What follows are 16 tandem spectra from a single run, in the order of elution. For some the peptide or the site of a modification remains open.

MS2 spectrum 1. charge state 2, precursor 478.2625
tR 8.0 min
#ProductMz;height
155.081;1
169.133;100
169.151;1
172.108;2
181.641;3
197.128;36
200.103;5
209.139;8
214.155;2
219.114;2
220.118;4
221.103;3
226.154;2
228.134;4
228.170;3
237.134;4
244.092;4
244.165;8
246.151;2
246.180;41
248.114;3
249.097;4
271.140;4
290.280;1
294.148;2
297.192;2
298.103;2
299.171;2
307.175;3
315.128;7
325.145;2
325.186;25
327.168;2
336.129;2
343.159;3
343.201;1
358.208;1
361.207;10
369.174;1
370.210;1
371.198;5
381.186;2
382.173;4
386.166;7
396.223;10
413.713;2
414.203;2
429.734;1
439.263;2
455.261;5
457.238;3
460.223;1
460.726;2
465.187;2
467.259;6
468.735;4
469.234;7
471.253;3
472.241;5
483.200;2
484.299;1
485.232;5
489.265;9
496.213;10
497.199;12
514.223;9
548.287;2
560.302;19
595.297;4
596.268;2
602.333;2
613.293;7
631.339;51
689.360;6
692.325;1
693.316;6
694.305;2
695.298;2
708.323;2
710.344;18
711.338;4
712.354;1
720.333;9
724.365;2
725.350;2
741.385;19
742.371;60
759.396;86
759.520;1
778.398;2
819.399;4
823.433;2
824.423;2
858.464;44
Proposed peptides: {"PVQAAQDVK": "very high"}
Labelled peaks:
a2: 169.133
internal QA-CO: 172.108
b2: 197.128
internal QA: 200.103
internal VQ: 228.134
y2-H2O: 228.170
internal QD: 244.092
y2: 246.180
internal QAA: 271.140
a3: 297.192
internal VQA: 299.171
b3-H2O: 307.175
internal AQD: 315.128
b3: 325.186
internal QDV: 343.159
y3: 361.207
internal VQAA: 370.210
y7-H2O^2: 371.198
internal AAQD: 386.166
b4: 396.223
y8^2: 429.734
a5: 439.263
b5: 467.259
y4-H2O: 471.253
y4-NH3: 472.241
y4: 489.265
y5: 560.302
y6: 631.339
b7-NH3: 693.316
b7: 710.344
y7-H2O: 741.385
y7-NH3: 742.371
y7: 759.396
y8: 858.464

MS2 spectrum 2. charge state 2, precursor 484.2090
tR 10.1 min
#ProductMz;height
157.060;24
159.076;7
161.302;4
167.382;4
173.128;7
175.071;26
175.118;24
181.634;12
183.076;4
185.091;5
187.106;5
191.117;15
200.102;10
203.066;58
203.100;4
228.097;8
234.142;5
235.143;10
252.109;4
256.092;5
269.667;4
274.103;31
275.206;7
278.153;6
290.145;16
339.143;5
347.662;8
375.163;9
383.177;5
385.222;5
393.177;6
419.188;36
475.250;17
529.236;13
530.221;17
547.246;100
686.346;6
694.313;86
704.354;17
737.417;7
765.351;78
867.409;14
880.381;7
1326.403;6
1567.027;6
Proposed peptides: {"SDAFQEDR": "very high"}
Labelled peaks:
a2: 175.071
y1: 175.118
b2: 203.066
b3-H2O: 256.092
b3: 274.103
y2: 290.145
y5-NH3^2: 339.143
y5^2: 347.662
y6^2: 383.177
y3: 419.188
y4-H2O: 529.236
y4-NH3: 530.221
y4: 547.246
y5: 694.313
y6: 765.351
y7: 880.381

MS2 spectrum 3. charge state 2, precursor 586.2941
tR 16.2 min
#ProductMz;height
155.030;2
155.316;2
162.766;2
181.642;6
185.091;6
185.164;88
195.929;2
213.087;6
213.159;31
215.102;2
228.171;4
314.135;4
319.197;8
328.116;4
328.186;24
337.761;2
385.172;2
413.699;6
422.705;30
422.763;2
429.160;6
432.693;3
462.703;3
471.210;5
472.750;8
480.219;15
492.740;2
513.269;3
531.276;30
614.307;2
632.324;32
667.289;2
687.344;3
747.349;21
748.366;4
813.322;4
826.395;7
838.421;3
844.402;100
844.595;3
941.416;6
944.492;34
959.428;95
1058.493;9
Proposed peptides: {"LVDPDTPDTAK": "very high"}
Labelled peaks:
internal DP-CO: 185.091
a2: 185.164
internal DP: 213.087
b2: 213.159
internal VD: 215.102
internal PDT: 314.135
y3: 319.197
internal DPD: 328.116
b3: 328.186
internal PDTA: 385.172
y8-H2O^2: 413.699
y8^2: 422.705
internal DPDT: 429.160
y9-H2O^2: 471.210
y9^2: 480.219
y5-H2O: 513.269
y5: 531.276
y6-H2O: 614.307
y6: 632.324
y7: 747.349
y8-H2O: 826.395
y8: 844.402
y9-H2O: 941.416
y9: 959.428
y10: 1058.493

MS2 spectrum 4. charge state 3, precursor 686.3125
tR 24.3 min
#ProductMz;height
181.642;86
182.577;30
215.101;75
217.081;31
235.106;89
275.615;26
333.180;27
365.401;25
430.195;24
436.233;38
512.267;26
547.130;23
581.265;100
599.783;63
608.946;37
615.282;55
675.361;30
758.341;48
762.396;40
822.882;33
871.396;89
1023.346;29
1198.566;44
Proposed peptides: {"VDTPEDTTPDN[Deamidated]GRLPDADK": "high"}
Labelled peaks:
b2: 215.101
internal DT: 217.081
y3: 333.180
y4-H2O: 430.195
y8^2: 436.233
y16^3: 581.265
y11^2: 599.783
y14^2: 758.341
y15^2: 822.882
y16^2: 871.396
y11: 1198.566

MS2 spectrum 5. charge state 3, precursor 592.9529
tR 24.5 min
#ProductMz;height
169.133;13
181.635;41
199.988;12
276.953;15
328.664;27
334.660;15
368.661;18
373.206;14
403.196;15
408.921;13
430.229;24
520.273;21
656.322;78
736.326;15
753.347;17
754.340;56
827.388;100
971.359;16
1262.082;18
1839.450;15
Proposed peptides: {"KDYIM[Oxidation]SPVGNPEGPEK": "high"}
Labelled peaks:
y6^2: 328.664
y3: 373.206
y4: 430.229
b4: 520.273
y6: 656.322
b6-H2O: 736.326
b6: 754.340
y8: 827.388

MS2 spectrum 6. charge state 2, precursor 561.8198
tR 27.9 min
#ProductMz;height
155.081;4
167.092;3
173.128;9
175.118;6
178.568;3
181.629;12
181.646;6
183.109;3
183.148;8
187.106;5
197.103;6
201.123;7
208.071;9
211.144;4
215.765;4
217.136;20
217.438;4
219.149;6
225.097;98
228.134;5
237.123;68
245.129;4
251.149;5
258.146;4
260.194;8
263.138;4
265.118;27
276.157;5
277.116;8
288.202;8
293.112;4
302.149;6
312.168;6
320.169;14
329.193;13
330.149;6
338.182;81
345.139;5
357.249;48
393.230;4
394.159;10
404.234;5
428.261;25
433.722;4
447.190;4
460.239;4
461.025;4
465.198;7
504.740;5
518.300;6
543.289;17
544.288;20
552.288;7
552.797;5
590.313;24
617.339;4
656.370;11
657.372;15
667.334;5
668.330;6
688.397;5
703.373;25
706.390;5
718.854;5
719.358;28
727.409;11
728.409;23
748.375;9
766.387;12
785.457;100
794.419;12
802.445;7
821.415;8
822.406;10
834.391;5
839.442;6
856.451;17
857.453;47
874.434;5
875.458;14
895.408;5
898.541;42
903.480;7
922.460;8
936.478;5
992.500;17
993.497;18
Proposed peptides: {"SHLPMTVPIK": "very high"}
Labelled peaks:
a2: 197.103
b2: 225.097
y2: 260.194
b3-H2O: 320.169
internal PMT: 330.149
b3: 338.182
y3: 357.249
y7^2: 393.230
y9^2: 518.300
y6: 688.397
b7-H2O: 748.375
b7: 766.387
y7: 785.457
y8: 898.541

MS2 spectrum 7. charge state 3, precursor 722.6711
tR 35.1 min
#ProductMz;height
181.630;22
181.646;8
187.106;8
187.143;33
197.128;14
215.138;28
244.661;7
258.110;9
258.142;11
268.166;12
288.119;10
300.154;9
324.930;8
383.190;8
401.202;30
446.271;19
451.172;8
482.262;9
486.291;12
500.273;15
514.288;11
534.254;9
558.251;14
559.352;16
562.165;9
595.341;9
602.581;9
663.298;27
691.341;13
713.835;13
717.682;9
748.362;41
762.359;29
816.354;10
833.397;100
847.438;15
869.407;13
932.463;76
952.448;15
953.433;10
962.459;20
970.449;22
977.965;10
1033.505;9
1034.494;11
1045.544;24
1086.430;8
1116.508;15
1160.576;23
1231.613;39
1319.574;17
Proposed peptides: {"GENEKPDVTYADVGGLDMQK": "high"}
Labelled peaks:
y2-NH3: 258.142
b5: 558.251
y6: 691.341
y7: 748.362
y8: 847.438
b8: 869.407
b9-H2O: 952.448
b9-NH3: 953.433
y9: 962.459
b9: 970.449
y10: 1033.505
b12: 1319.574

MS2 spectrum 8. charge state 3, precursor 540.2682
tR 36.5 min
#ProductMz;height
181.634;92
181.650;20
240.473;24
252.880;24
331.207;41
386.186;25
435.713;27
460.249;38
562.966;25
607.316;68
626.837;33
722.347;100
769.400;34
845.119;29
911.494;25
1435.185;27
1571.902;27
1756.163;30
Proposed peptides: {"TFHLAQAQDFEGVR": "high"}
Labelled peaks:
y3: 331.207
b3: 386.186
y4: 460.249
y5: 607.316
y6: 722.347
b7: 769.400

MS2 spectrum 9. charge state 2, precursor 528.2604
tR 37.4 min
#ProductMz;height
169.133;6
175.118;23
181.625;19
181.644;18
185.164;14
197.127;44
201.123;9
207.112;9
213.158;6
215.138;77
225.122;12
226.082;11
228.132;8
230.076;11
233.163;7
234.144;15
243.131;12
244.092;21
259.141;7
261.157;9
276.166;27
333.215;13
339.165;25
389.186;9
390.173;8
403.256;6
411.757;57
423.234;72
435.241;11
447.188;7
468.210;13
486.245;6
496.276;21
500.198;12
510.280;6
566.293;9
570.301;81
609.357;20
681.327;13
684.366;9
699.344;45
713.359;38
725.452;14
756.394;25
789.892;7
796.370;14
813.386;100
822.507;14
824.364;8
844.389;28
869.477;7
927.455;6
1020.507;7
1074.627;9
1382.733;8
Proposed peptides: {"ELNEFFTR": "very high"}
Labelled peaks:
y1: 175.118
a2: 215.138
b2-H2O: 225.122
internal NE-H2O: 226.082
internal LN: 228.132
b2: 243.131
internal NE: 244.092
y2-NH3: 259.141
y2: 276.166
b3-H2O: 339.165
y3: 423.234
b4-H2O: 468.210
y4: 570.301
y5-H2O: 681.327
y5: 699.344
y6: 813.386

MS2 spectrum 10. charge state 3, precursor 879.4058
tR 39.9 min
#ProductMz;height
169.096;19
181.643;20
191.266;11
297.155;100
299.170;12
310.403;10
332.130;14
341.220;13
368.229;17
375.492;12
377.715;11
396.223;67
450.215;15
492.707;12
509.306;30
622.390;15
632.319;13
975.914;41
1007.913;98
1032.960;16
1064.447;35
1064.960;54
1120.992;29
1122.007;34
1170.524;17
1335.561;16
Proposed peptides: {"PAQVILPM[Oxidation]SPNHGTFGGDGMYSESK": "moderate", "PAQVILPMSPNHGTFGGDGM[Oxidation]YSESK": "very low"}
Labelled peaks for the first candidate:
b2: 169.096
b3: 297.155
internal AQV: 299.170
internal QVI: 341.220
a4: 368.229
b4: 396.223
y4: 450.215
b5: 509.306
b6: 622.390
y19-CH4SO^2: 975.914
y19^2: 1007.913
y20^2: 1064.447
y21^2: 1120.992
y22^2: 1170.524

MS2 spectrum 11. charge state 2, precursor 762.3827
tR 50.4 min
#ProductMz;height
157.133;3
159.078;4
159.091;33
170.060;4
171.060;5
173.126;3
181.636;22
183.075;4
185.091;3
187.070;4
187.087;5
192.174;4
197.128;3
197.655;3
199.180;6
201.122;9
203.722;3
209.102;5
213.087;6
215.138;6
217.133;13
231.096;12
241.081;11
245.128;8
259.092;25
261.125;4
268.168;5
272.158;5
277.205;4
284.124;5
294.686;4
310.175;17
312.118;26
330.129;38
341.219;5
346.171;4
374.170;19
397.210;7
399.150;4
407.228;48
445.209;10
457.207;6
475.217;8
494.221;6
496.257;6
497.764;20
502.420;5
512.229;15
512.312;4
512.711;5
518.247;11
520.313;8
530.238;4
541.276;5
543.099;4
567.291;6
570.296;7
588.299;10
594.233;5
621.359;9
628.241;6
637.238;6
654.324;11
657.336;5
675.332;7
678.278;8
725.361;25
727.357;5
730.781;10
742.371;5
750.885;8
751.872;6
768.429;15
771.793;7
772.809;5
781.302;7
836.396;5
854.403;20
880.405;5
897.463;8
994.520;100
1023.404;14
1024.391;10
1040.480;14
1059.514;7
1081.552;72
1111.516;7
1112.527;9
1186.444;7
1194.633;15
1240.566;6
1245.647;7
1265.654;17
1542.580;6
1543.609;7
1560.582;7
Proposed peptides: {"EEALSPEFTLPYK": "very high"}
Labelled peaks:
internal LS-CO: 173.126
internal SP: 185.091
internal TL-H2O: 197.128
internal LS: 201.122
internal TL: 215.138
a2: 231.096
b2-H2O: 241.081
b2: 259.092
internal PY: 261.125
internal ALS: 272.158
y2: 310.175
b3-H2O: 312.118
b3: 330.129
internal PEF: 374.170
y3: 407.228
internal PEFT: 475.217
y8^2: 497.764
b5-H2O: 512.229
y4: 520.313
b5: 530.238
y9^2: 541.276
internal PEFTL: 588.299
y5: 621.359
y6: 768.429
y7: 897.463
y8: 994.520
y9: 1081.552
y10: 1194.633

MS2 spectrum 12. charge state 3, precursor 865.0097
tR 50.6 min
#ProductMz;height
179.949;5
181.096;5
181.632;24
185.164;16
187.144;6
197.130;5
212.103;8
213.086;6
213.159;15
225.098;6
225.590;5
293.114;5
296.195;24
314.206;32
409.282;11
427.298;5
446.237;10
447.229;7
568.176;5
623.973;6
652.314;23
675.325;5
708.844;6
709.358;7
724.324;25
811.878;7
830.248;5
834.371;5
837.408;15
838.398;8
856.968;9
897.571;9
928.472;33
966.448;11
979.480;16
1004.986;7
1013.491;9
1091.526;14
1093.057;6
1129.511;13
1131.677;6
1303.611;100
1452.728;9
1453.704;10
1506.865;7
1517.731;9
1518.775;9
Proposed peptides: {"MDYDMM[Oxidation]ASPNYEYEIYDANNK": "low", "MDYDM[Oxidation]MASPNYEYEIYDANNK": "very low", "M[Oxidation]DYDMMASPNYEYEIYDANNK": "very low"}
Labelled peaks for the first candidate:
y4: 446.237
y6: 724.324
y7: 837.408
y8: 966.448
y9: 1129.511

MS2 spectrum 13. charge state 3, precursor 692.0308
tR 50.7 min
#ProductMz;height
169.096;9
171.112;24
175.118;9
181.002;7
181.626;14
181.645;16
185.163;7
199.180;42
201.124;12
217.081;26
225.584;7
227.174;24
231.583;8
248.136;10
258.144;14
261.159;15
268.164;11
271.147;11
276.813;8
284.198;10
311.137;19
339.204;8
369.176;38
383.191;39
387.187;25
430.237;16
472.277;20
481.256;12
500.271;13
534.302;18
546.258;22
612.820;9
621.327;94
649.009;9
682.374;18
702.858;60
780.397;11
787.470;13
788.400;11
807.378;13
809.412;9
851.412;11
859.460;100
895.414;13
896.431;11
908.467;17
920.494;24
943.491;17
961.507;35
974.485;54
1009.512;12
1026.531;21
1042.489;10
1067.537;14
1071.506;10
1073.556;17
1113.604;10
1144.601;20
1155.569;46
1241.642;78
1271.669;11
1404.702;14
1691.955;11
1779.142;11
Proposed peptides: {"GISELGIYPAVDPLDSK[Carbamidomethyl]SR": "moderate"}
Labelled peaks:
internal PA: 169.096
b2: 171.112
y1: 175.118
internal IS: 201.124
internal SE: 217.081
b3: 258.144
internal PAV: 268.164
internal LGI: 284.198
b4-H2O: 369.176
internal PAVD: 383.191
b4: 387.187
y7^2: 430.237
a5: 472.277
b5: 500.271
y4: 534.302
y11-NH3^2: 612.820
y11^2: 621.327
y12^2: 702.858
y7: 859.460
y17-H2O^2: 943.491
y8: 974.485
y9: 1073.556
y10: 1144.601
y11: 1241.642
y12: 1404.702

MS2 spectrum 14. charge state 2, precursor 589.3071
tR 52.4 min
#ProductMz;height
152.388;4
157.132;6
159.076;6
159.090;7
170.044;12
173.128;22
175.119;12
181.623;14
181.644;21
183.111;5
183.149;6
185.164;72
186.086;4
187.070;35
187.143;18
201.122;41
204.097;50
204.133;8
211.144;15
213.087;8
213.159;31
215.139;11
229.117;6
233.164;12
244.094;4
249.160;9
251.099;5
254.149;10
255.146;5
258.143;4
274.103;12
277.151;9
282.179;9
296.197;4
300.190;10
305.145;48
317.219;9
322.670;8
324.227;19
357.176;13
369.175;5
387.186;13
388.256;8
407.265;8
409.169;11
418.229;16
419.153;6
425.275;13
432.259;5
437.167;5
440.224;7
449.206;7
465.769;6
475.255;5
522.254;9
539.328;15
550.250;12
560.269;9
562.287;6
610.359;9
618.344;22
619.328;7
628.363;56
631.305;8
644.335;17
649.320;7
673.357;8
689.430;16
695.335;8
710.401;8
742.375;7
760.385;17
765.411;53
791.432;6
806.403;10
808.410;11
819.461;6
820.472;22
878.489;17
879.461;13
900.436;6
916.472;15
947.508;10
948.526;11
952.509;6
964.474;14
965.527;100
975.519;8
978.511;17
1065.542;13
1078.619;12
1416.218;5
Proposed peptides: {"LSADYPLLTGQ": "very high"}
Labelled peaks:
a2: 173.128
b2-H2O: 183.111
y2-H2O: 186.086
y2-NH3: 187.070
b2: 201.122
y2: 204.097
b3-H2O: 254.149
internal SAD: 274.103
y3: 305.145
internal PLL: 324.227
b4-H2O: 369.175
b4: 387.186
y4: 418.229
internal PLLT: 425.275
internal SADY: 437.167
a5: 522.254
b5: 550.250
y6-H2O: 610.359
y6: 628.363
b7-H2O: 742.375
b7: 760.385
y7: 791.432

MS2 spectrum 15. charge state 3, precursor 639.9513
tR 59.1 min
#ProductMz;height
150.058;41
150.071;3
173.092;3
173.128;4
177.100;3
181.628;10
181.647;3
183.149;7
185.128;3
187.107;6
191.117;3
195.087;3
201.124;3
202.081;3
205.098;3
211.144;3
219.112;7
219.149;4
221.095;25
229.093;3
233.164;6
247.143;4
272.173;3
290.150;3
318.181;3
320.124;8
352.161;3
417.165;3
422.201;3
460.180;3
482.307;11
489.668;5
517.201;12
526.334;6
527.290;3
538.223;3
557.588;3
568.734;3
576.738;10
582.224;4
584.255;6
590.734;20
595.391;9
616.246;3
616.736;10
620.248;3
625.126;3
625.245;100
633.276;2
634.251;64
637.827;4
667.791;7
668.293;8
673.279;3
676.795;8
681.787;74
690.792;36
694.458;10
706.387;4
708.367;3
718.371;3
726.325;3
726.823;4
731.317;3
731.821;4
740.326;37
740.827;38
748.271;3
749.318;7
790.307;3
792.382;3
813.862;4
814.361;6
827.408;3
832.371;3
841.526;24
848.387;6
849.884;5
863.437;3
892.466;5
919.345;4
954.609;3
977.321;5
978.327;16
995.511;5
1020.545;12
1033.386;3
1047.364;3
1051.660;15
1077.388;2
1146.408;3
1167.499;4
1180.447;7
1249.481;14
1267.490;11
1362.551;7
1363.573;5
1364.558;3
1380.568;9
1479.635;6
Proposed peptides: {"DVHDGHEENFSIVFAAM": "very high"}
Labelled peaks:
y1: 150.058
internal SI-CO: 173.128
a2: 187.107
internal FA-CO: 191.117
internal GH: 195.087
internal SI: 201.124
internal FA: 219.112
internal VF-CO: 219.149
y2: 221.095
internal VF: 247.143
internal FAA: 290.150
internal VFA: 318.181
b3: 352.161
b8^2: 460.180
b9^2: 517.201
b10-NH3^2: 582.224
b10^2: 590.734
b11-H2O^2: 625.245
b11^2: 634.251
b12-H2O^2: 681.787
b12^2: 690.792
y13^2: 726.325
y13^2 iso1: 726.823
b13-H2O^2: 731.317
b13-NH3^2: 731.821
b13^2: 740.326
b13^2 iso1: 740.827
b7: 790.307
b14^2: 813.862
b14^2 iso1: 814.361
b8: 919.345
b9: 1033.386
b10: 1180.447
b11-H2O: 1249.481
b11: 1267.490
b12-H2O: 1362.551
b12: 1380.568
b13: 1479.635

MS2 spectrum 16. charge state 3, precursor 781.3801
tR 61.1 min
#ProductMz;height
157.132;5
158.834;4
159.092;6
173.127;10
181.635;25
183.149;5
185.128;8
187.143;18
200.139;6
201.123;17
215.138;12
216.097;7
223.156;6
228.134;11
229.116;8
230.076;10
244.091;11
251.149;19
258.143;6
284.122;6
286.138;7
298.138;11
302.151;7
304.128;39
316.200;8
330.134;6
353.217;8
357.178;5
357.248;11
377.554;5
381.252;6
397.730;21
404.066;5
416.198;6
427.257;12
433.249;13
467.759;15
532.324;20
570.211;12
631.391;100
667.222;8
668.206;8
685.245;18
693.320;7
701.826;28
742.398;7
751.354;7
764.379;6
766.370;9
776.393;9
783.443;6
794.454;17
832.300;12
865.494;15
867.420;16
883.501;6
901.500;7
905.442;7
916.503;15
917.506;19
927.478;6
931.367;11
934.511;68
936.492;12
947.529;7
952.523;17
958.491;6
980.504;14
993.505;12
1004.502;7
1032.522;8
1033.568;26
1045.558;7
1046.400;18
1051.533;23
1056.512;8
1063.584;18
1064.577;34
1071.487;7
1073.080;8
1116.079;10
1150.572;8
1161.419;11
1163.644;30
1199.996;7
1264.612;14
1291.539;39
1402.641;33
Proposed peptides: {"HLPALVYASVPNENDDFVDNL": "high"}
Labelled peaks:
a2: 223.156
y2-H2O: 228.134
y2-NH3: 229.116
b2: 251.149
internal ASV: 258.143
b6^2: 316.200
b7^2: 397.730
b8^2: 433.249
b9-H2O^2: 467.759
b5: 532.324
internal PNEND: 570.211
b6: 631.391
internal PNENDD: 685.245
b7: 794.454
b8: 865.494
b9-H2O: 934.511
b9: 952.523
y11: 1291.539

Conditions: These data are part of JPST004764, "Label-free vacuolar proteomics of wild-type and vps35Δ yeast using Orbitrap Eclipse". The origin of the sample is Saccharomyces cerevisiae. Recorded for this sample: strain: BY4741; material: isolated vacuoles; genotype: vps35 deletion; time: stationary phase. Proteins were proteolysed with trypsin. Mass spectrometer: Orbitrap Eclipse. Fragmentation method: HCD.